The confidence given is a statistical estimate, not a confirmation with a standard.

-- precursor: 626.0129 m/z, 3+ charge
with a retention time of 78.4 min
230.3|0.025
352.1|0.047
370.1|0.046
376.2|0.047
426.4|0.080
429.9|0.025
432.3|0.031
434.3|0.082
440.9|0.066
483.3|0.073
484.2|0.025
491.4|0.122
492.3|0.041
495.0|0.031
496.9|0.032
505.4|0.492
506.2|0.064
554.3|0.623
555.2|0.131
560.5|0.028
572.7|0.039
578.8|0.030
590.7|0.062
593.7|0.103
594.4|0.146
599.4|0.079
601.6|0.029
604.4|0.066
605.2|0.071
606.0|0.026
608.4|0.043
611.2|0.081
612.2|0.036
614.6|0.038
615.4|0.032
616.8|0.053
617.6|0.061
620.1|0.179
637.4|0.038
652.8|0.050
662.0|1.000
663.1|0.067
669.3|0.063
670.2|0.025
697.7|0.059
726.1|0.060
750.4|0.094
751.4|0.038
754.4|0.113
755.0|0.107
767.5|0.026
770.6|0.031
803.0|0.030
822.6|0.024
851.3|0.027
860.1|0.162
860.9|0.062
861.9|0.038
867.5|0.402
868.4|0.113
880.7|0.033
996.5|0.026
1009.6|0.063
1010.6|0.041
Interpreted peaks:
- y4, 426.4
- y6, 554.3
- y7, 669.3
- y9, 867.5
- y9++, 434.3
- y10, 996.5
- b6, 767.5
- b7, 880.7
- b8, 1009.6
- b8++, 505.4
- b10++, 604.4
- b11++, 662.0
- b14++, 754.4
- b15++, 803.0
- b5-NH3, 637.4
- b6-NH3, 750.4
- prec-H2O+++, 620.1
- y7 M+1, 670.2
- b6-NH3 M+1, 751.4
- y9 M+1, 868.4
- b8 M+1, 1010.6
Call: [TMT6plex]-GRGPGLLEPTDAGGPPR
Conf.: 99%
Mods: a TMT 6/10/11-plex tag on the N-terminus; Chemical formula: C78[13C]4H135N24[15N]O25; Error: +0.2 ppm; Matched intensity: 60%; Cleavages seen: 8 of 16; Neutral mass: 1875.017 Da

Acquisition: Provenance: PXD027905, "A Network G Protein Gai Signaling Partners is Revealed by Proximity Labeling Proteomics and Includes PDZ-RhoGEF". Source organism: Homo sapiens. Digestion protease: trypsin. Fragmentation was carried out by CID, with Orbitrap Fusion as the instrument. Fragment masses are of low resolution, good to about 0.5 m/z.